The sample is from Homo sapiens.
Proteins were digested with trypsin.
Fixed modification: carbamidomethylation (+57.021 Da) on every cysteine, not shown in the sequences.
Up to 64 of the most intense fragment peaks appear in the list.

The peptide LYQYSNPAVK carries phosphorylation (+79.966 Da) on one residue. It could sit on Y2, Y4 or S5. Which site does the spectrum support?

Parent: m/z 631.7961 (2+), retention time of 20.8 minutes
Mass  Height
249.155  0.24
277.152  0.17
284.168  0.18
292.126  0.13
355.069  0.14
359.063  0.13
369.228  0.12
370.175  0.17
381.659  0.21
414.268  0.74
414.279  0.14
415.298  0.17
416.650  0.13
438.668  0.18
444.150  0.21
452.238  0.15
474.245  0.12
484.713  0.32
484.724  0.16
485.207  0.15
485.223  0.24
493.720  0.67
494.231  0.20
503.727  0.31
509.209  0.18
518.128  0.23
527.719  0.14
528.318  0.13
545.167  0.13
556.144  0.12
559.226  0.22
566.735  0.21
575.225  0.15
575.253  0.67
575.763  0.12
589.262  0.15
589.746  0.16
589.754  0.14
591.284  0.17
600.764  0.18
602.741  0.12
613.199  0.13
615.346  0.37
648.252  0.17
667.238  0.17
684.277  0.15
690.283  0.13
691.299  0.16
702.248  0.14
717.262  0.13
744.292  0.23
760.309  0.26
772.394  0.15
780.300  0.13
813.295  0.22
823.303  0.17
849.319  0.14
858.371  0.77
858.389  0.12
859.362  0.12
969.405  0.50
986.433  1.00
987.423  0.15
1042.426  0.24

Take y6 at 615.346 and b4 at 648.252: this evidence fits Y4 and not S5. The signal assigned to y8(2+) at 493.720, y7 at 858.371 and y8 at 986.433 is compatible with Y4 and not with Y2. Modification site Y4, peptide LYQY(+79.97)SNPAVK.

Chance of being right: 99%
Fragment annotation: {"a2": 249.155, "b2": 277.152, "y4": 414.268, "y8-18(2+)": 484.713, "y8-17(2+)": 485.207, "y8(2+)": 493.720, "y5": 528.318, "y9-17(2+)": 566.735, "y9(2+)": 575.253, "y6": 615.346, "b4": 648.252, "b5-18": 717.262, "b6": 849.319, "y7": 858.371, "y8-17": 969.405, "y8": 986.433}